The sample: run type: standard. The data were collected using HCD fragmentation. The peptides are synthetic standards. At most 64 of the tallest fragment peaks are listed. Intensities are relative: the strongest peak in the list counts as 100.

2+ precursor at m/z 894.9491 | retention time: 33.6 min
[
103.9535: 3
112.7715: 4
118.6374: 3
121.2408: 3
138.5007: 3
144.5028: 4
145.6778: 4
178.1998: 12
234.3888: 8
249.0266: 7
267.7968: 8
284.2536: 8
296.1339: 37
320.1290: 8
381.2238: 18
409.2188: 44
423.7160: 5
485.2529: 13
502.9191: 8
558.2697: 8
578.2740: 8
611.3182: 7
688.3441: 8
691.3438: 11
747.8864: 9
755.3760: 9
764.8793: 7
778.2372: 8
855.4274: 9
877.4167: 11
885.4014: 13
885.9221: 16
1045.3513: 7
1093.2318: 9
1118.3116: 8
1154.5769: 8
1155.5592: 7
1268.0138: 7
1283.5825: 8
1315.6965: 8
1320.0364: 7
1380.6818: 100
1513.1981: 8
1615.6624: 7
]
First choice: GTHLPESPKLEDFYR
ID confidence: 0.90
Formula: C81H121N21O25
Theoretical neutral mass: 1787.8842 Da
Error: -0.3 ppm
Share of listed intensity explained: 44%
Order not fixed by the main ion series: G1-H3, P5-E6, S7-D12, F13-R15
Fragment ions:
485.25 y3+
1154.58 y9+
1380.68 y11+
296.13 b3+
409.22 b4+
381.22 a4+